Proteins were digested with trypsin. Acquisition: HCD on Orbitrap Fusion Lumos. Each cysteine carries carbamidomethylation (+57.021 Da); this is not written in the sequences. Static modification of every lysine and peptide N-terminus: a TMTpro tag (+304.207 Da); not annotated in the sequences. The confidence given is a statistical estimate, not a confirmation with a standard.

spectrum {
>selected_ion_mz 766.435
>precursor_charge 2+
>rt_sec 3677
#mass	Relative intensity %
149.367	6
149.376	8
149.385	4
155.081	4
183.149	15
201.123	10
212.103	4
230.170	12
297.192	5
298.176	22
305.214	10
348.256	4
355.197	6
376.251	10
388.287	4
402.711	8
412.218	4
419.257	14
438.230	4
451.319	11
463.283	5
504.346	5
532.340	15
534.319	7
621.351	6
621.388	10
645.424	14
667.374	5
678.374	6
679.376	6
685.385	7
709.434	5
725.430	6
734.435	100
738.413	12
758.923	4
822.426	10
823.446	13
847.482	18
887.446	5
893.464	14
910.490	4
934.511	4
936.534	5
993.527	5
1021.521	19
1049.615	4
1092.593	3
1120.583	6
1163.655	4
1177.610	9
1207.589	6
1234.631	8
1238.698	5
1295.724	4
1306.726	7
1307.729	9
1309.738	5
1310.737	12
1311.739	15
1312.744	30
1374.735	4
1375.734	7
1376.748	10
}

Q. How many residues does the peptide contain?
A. A total of 8 residues.

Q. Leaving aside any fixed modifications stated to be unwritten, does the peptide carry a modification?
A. Yep: oxidation on M7.

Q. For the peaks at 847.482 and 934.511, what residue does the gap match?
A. A residue mass of 87.032, that of serine (S), matches the observed gap of 87.029.

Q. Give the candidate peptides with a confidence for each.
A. NLISDSM(ox)K
Match probability: 99%

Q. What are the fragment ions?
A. 451.319 is y1 | 685.385 is y3 | 887.446 is y5 | 419.257 is b1 | 532.340 is b2 | 645.424 is b3 | 847.482 is b5 | 934.511 is b6 | 621.388 is y3-CH4SO | 667.374 is y3-H2O | 823.446 is y5-CH4SO | 936.534 is y6-CH4SO | 1049.615 is y7-CH4SO | 504.346 is a2 | 734.435 is precursor-CH4SO++ | 305.214 is cleaved tag